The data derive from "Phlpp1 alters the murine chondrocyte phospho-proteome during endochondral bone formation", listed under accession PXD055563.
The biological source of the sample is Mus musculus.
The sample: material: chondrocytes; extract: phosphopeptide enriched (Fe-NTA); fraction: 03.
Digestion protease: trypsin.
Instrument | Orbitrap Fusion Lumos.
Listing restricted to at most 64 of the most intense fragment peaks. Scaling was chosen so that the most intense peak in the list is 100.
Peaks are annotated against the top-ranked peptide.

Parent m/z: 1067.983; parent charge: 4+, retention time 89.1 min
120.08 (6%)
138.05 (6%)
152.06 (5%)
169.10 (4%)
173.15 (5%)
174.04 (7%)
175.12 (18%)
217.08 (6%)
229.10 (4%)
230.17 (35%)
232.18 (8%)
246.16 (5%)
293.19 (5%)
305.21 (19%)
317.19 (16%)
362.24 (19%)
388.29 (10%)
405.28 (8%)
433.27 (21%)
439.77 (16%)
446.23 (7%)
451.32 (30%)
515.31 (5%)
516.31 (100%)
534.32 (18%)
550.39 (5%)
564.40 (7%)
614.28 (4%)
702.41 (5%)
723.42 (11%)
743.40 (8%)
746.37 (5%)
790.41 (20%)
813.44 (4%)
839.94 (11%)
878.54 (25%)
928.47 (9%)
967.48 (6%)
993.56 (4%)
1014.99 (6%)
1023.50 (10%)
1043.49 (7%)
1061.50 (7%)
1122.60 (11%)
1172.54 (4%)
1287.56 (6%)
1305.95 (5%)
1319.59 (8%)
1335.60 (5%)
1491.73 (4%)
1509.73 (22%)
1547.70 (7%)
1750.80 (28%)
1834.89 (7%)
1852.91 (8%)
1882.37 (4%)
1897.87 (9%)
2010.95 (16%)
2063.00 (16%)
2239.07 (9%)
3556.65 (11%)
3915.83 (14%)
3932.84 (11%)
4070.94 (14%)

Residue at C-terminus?
It is arginine (R).

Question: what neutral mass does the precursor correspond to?
(m/z − 1.00728) × 4 = 4267.903 Da.

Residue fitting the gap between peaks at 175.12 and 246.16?
A gap of 71.04 fits alanine (A), residue mass 71.04.

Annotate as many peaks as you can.
imm F (120.08); internal PA (169.10); y1 (175.12); y2 (246.16); whole tag (305.21); y3 (317.19); b1 (362.24); a2 (405.28); b2 (433.27); y5 2+ (439.77); y4 (446.23); b3-H3PO4 (516.31); b3 (614.28); y10-H2O 2+ (746.37); b6-H3PO4 (813.44); y5 (878.54); b7-H3PO4 (928.47); y6 (993.56); y21 3+ (1043.49); y7 (1122.60); b9-H3PO4 (1172.54); b10-H3PO4 (1287.56); y10-H2O (1491.73); y10 (1509.73); y13-H3PO4 (1750.80); b12-H3PO4 (1834.89); y14-H3PO4 (1897.87); y15-H3PO4 (2010.95); b14-H3PO4 (2063.00); y17-H3PO4 (2239.07)

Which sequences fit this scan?
[+304.2071]-GAT[+79.9663]PAEDDEDK[+304.2071]DIDLFGS[+79.9663]DEEEEDK[+304.2071]EAAR
Conf.: very high

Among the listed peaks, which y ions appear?
y1, y2, y3, y4, y5, y6, y7, y10 and y21.

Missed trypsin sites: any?
2 skipped, after K11 and K25.

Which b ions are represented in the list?
b1, b2 and b3.

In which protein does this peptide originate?
Elongation factor 1-delta (Eef1d, P57776), residues 145 to 173.